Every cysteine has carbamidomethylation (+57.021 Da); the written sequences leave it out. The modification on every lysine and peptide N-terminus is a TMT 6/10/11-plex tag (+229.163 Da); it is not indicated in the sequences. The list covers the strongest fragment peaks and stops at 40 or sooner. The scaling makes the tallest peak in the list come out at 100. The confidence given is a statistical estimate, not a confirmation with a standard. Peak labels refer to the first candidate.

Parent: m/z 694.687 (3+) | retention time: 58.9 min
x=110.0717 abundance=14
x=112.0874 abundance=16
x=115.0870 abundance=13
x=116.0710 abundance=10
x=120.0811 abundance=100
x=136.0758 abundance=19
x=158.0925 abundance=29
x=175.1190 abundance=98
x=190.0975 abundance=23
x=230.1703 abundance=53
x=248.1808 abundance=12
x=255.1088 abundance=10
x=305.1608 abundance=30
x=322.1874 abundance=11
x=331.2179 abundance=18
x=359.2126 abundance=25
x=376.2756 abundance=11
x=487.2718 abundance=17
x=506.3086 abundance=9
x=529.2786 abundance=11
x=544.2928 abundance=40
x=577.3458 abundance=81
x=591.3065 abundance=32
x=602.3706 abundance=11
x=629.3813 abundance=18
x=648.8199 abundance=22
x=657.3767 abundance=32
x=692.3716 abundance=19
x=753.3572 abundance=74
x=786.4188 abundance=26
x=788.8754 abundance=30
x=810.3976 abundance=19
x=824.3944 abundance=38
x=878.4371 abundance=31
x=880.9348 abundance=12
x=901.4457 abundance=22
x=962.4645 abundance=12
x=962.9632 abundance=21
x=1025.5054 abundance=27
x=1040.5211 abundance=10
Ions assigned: {"175.1190": "y1 +R", "322.1874": "y2 +F", "506.3086": "y4 +AL", "577.3458": "y5 +A", "692.3716": "y6 +D", "878.4371": "y8 +GE", "1025.5054": "y9 +F", "591.3065": "y10²⁺ +R", "648.8199": "y11²⁺ +D", "359.2126": "b1 +E", "487.2718": "b2 +Q", "544.2928": "b3 +G", "657.3767": "b4 +L", "786.4188": "b5 +E", "901.4457": "b6 +D", "529.2786": "b7²⁺ +R", "753.3572": "b11²⁺", "788.8754": "b12²⁺ +A", "824.3944": "b13²⁺ +A", "880.9348": "b14²⁺ +L", "158.0925": "y1-NH3", "305.1608": "y2-NH3", "1040.5211": "b7-NH3", "331.2179": "a1", "629.3813": "a4", "112.0874": "R-NH3 immonium", "120.0811": "F immonium", "230.1703": "cleaved tag"}
Rank 1: EQGLEDRFGEDAALFR
Certainty: 0.99
Mods: only the fixed ones | Elemental formula: C88[13C]4H141N24[15N]O30 | Calculated mass: 2081.0381 Da | Matched intensity: 84% | Backbone bonds with an ion: 14 of 15 | Taxon: Synechococcus elongatus | Neutral mass: 2081.039 Da

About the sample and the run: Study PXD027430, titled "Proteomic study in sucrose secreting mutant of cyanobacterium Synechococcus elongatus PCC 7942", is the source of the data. This one is from Synechococcus elongatus PCC 7942 = FACHB-805. Experimental condition: strain: PCC 7942. The digesting enzyme was trypsin. These spectra were measured on Q Exactive HF.